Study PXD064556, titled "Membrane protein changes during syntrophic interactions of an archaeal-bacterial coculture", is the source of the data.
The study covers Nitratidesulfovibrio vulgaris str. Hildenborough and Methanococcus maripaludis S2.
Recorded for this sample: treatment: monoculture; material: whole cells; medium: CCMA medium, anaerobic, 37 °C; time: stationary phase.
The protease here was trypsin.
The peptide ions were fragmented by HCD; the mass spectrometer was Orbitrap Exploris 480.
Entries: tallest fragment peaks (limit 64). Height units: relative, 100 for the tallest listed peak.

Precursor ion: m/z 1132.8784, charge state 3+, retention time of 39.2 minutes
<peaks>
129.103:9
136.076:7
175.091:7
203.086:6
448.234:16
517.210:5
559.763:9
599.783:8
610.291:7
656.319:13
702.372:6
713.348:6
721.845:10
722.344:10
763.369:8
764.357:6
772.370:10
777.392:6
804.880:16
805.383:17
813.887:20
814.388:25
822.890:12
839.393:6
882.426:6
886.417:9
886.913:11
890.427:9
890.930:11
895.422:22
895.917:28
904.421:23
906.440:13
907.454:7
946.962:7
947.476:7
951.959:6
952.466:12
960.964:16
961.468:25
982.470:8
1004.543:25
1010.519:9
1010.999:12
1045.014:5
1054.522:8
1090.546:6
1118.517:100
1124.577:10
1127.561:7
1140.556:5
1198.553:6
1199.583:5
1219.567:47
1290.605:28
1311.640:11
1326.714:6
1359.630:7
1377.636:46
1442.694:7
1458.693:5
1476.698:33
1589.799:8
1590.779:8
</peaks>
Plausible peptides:
1. AMAQDKHSISEIMTTYIVSATPDETIDMAAR: 99%
Modifications: none
Mass error: +2.5 ppm
Matched intensity: 74%
Cleavages seen: 17 of 30
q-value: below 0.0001
Annotated peaks:
448.234,y4
777.392,y7 +TID
906.440,y8 +E
1118.517,y10 +PD
559.763,y10++
1219.567,y11 +T
610.291,y11++
1290.605,y12 +A
1377.636,y13 +S
1476.698,y14 +V
1589.799,y15 +I
203.086,b2 +AM
517.210,b5 +AQD
982.470,b9
1198.553,b11 +SE
599.783,b11++
1311.640,b12 +I
656.319,b12++
1442.694,b13 +M
721.845,b13++
772.370,b14++ +T
822.890,b15++ +T
904.421,b16++ +Y
960.964,b17++ +I
1359.630,y13-H2O
1458.693,y14-H2O
764.357,b7-H2O
763.369,b14-H2O++
813.887,b15-H2O++
814.388,b15-NH3++
895.422,b16-H2O++
895.917,b16-NH3++
951.959,b17-H2O++
952.466,b17-NH3++
1045.014,b19-H2O++
175.091,a2
136.076,immonium Y
722.344,b13++ iso1
961.468,b17++ iso1